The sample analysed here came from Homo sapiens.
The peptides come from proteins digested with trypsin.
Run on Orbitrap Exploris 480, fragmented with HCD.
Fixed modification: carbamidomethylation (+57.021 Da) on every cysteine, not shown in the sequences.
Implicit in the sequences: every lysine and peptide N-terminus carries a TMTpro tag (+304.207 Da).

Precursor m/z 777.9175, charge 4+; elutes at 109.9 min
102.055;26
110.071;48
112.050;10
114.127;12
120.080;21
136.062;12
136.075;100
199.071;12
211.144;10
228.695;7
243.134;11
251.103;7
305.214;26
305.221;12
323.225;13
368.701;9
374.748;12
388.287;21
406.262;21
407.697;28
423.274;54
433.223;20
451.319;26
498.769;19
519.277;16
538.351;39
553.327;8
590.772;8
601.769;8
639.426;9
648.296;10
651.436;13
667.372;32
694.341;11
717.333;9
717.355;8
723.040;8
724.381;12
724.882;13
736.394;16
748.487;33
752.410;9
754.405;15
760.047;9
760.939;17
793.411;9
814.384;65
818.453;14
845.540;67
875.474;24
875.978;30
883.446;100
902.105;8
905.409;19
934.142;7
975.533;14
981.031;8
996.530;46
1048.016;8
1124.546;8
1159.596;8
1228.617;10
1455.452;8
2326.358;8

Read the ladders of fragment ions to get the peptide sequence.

The precursor ion at m/z 777.9175 carries charge 4+, so its neutral mass is 3107.641 Da.

The y series is read from the C-terminus and starts from water plus a proton (19.018):
y1 451.319: +432.301 = K(+304.21)
y2 538.351: +87.032 = S
y3 651.436: +113.085 = L/I
y4 748.487: +97.051 = P
y5 845.540: +97.053 = P
Between the last y ion and the whole peptide (MH+): 2263.11 = an unassigned stretch

Start at 1.007 (a proton) and follow the b series from the N-terminus:
b1 406.262: +405.255 = T with the terminal +304.21
b2 553.327: +147.065 = F
b3 667.372: +114.045 = N
b4 754.405: +87.033 = S
b5 883.446: +129.041 = E
b6 996.530: +113.084 = L/I
b7 1159.596: +163.066 = Y

Joining the ladders at b 1159.596 and y 845.540: 1104.52 = an unassigned stretch

Combined: TFNSELY[gap 1104.52]PPLSK. These steps give only the mass of each gap. I and L are not distinguished.

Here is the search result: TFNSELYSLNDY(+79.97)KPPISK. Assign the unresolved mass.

Gap 1104.52 -> SLNDY(+79.97)K(+304.21) (1104.518)
Whole peptide: calculated 3107.640 Da, measured 3107.641.

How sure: 0.99
Peak annotations: [(451.32, "y1"), (538.35, "y2"), (651.44, "y3"), (748.49, "y4"), (374.75, "y4++"), (845.54, "y5"), (423.27, "y5++"), (639.43, "y6++"), (760.94, "y7++"), (818.45, "y8++"), (875.47, "y9++"), (975.53, "y11++"), (406.26, "b1"), (553.33, "b2"), (667.37, "b3"), (754.41, "b4"), (883.45, "b5"), (996.53, "b6"), (1159.60, "b7"), (736.39, "b4-H2O"), (1228.62, "b8-H2O"), (211.14, "int. PI"), (243.13, "int. EL"), (251.10, "int. YS"), (905.41, "int. NDY(+79.97)K"), (102.06, "imm E"), (120.08, "imm F"), (136.08, "imm Y"), (305.21, "tag ion"), (875.98, "y9++ 13C")]